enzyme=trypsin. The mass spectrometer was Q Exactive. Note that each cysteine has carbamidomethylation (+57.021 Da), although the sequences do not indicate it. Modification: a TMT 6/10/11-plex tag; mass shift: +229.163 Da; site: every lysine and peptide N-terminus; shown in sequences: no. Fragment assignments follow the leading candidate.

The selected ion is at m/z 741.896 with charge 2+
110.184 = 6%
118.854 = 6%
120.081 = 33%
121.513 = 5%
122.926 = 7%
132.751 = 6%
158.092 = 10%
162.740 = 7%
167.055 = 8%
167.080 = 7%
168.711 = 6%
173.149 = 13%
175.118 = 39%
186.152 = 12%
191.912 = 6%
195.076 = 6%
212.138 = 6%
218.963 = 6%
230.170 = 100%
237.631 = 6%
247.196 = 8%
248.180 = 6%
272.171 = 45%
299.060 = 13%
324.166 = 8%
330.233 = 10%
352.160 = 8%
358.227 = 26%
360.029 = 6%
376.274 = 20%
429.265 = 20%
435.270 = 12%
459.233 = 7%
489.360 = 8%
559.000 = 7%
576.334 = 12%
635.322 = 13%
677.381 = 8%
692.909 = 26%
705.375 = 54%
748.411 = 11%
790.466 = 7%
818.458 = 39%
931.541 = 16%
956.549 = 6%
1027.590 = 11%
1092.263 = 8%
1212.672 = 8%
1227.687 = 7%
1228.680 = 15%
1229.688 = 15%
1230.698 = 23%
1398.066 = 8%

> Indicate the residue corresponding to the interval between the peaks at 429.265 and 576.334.
The gap is 147.069, which matches phenylalanine (F), residue mass 147.068.

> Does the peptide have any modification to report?
Yes, it has phosphorylation on S8.

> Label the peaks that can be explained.
175.12 -> y1 +R, 272.17 -> y2 +P, 358.23 -> b1 +Q, 429.27 -> b2 +A, 576.33 -> b3 +F, 705.38 -> b4 +E, 818.46 -> b5 +L, 931.54 -> b6 +I, 158.09 -> y1-NH3, 324.17 -> y5-H2O(2+), 956.55 -> y8-H3PO4, 1027.59 -> b7-NH3, 330.23 -> a1, 677.38 -> a4, 790.47 -> a5, 692.91 -> precursor-H3PO4(2+), 120.08 -> imm(F), 230.17 -> intact tag

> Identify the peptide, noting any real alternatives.
1) QAFELILS(+79.97)PR: 99%

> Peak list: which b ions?
b1, b2, b3, b4, b5 and b6.

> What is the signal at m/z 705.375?
The ion at m/z 705.375 is b4, corresponding to the first 4 residues (QAFE), charge 1+.